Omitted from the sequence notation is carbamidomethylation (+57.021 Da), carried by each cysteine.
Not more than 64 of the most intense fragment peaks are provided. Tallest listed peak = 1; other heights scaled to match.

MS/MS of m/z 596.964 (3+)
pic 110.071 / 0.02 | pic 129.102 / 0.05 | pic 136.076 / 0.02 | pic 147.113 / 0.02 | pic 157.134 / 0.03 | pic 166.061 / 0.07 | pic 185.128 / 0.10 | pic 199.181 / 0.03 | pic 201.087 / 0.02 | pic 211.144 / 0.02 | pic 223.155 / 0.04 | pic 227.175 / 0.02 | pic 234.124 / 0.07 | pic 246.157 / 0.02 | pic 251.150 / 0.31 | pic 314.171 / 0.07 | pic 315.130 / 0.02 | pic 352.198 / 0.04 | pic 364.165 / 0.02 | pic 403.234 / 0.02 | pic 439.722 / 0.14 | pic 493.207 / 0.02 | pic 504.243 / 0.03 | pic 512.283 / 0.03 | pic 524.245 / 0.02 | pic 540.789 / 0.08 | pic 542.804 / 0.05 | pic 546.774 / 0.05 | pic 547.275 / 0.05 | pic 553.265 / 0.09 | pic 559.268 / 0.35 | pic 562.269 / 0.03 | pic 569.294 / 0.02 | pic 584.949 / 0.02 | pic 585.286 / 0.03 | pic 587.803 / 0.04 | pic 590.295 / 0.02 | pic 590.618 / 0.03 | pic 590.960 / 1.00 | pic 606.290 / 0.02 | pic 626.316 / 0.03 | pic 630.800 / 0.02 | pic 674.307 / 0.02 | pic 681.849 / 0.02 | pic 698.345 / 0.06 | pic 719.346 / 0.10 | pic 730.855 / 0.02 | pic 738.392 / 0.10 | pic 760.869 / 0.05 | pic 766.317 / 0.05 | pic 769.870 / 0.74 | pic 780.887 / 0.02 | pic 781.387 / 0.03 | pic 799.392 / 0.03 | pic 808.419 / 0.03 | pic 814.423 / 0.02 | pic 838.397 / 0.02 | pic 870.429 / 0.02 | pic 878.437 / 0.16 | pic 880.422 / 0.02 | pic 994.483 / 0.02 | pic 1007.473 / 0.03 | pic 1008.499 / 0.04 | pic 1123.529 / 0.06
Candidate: IHTGEKPFLCIECGK
Probability correct: 0.99
Modified residues: only the fixed ones
Chemical formula: C78H125N21O23S2
Stretches of unproven order: G4-E5, P7-L9, C13-G14
Annotation:
immonium H	110.071
y1-H2O	129.102
y1	147.113
a2	223.155
b2	251.150
b3	352.198
y3	364.165
y4	493.207
b9^2	512.283
y9-H2O^2	553.265
y14^3	559.268
y9^2	562.269
p-H2O^3	590.960
y5	606.290
y10^2	626.316
y12^2	719.346
y13-H2O^2	760.869
y6	766.317
y13^2	769.870
y14^2	838.397
y9	1123.529

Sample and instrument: How were the ions fragmented? By HCD. Source: synthetic peptides.